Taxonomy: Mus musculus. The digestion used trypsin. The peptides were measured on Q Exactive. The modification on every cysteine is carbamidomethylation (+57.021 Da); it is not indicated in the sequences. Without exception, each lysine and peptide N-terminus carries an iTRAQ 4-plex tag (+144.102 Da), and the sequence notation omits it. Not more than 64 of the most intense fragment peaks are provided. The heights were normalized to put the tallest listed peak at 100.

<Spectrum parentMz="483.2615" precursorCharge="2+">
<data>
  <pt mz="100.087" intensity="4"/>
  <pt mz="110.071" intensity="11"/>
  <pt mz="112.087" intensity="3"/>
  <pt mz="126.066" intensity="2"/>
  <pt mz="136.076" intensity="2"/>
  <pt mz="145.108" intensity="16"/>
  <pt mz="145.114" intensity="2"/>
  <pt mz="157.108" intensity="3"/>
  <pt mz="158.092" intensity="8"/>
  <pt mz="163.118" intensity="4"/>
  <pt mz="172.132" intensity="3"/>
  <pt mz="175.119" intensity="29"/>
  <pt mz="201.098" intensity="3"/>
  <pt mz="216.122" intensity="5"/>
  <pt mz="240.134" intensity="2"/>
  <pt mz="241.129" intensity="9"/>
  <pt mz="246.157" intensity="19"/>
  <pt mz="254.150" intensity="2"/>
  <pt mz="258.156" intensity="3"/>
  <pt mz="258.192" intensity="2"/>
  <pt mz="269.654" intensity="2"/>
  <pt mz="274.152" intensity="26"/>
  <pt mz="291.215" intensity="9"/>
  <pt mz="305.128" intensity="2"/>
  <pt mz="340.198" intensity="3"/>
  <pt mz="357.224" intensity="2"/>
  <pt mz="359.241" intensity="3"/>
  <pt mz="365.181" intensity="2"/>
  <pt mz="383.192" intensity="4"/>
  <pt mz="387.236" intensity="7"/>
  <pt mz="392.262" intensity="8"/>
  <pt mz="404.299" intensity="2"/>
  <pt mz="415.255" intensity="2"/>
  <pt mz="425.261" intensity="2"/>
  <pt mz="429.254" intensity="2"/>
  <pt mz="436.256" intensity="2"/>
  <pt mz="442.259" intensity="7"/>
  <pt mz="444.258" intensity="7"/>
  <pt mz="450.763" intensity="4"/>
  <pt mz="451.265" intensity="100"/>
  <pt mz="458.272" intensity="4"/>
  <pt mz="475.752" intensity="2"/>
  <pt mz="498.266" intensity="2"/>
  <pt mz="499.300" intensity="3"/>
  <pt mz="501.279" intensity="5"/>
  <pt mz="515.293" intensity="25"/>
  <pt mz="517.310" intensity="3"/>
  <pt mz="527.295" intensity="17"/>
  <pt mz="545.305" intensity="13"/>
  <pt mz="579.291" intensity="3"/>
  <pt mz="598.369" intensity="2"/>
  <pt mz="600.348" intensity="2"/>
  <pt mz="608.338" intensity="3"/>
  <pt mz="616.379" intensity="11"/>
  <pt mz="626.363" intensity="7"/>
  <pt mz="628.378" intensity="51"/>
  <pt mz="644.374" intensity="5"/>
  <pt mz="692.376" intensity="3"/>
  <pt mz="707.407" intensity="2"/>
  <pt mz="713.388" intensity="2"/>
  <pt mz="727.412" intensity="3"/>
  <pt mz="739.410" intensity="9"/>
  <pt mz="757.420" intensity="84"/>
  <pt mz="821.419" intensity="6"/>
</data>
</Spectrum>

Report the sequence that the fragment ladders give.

For the precursor at m/z 483.2615 in charge state 2+, the neutral mass is 964.508 Da.

The y ladder begins at 19.018 (water plus a proton) and is read from the C-terminus:
y1 175.119: +156.101 = R
y? 579.291: +404.172 = residues left unassigned
y? 692.376: +113.085 = L/I
Mass difference, last y ion to MH+: 273.14 = E with the terminal +144.10

b ladder as read from the N-terminus, with a proton (1.007) as the base:
b1 274.152: +273.145 = E with the terminal +144.10
b2 387.236: +113.084 = L/I
b3 444.258: +57.022 = G
b4 545.305: +101.047 = T
b5 644.374: +99.069 = V
Delta mass, final b ion to full peptide (MH+ minus water): 303.13 = possibly M(+15.99) + R

Given the precursor mass, the b ion at 644.374 and the y ion at 175.119 break bonds that are 147.03 apart: M(+15.99)

The peptide assignment is ELGTVM[+15.9949]R, for which the calculated mass is 964.513 Da. The masses do not tell L from I, so that choice is not read from the ladders.

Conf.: 0.99
Peak identities: prec-64^2 451.27 | y(6)-64 628.38 | y(1) 175.12 | b(1) 274.15 | y(5)-64 515.29 | a(1) 246.16 | b(4)-18 527.30 | whole tag 145.11 | b(4) 545.31 | a(5) 616.38 | y(1)-17 158.09 | b(3) 444.26 | b(2) 387.24 | b(5)-18 626.36 | b(5) 644.37 | y(4)-64 458.27 | y(6) 692.38 | a(4) 517.31 | y(2)-64 258.16 | y(1)-18 157.11 | a(2) 359.24 | Imm-R-17 112.09 | y(5) 579.29 | b(6)-64 727.41 | y(3)-64 357.22 | y(2)-17 305.13